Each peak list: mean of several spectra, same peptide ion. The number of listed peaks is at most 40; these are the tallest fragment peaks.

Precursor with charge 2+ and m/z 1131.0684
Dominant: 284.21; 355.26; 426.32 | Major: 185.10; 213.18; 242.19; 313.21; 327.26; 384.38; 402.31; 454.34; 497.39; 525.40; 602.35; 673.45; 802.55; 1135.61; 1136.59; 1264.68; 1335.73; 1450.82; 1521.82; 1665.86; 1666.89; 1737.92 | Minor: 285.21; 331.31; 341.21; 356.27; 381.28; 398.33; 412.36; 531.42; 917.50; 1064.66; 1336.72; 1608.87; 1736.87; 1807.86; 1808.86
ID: LVAAVAAGSADAEAFDEAAEALAK
Estimated confidence: 99%
PTMs: none
Share of listed intensity explained: 88%
Order taken from the database: L1-V2, L22-K24
Peak labels: 185.10 is a2; 213.18 is b2; 284.21 is b3; 313.21 is y3-H2O; 327.26 is a4; 331.31 is y3; 355.26 is b4; 356.27 is b4 isotope; 384.38 is y4-H2O; 402.31 is y4; 426.32 is a5; 454.34 is b5; 497.39 is a6; 525.40 is b6; 531.42 is y5; 602.35 is y6; 673.45 is y7; 802.55 is y8; 917.50 is y9; 1064.66 is y10; 1135.61 is y11; 1136.59 is y11 isotope; 1264.68 is y12; 1335.73 is y13; 1336.72 is y13 isotope; 1450.82 is y14; 1521.82 is y15; 1608.87 is y16; 1665.86 is y17; 1666.89 is y17 isotope; 1736.87 is y18; 1737.92 is y18 isotope; 1807.86 is y19; 1808.86 is y19 isotope

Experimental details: Derived from Zea mays. Fragmentation = HCD. Fragment tolerance: 0.5 m/z.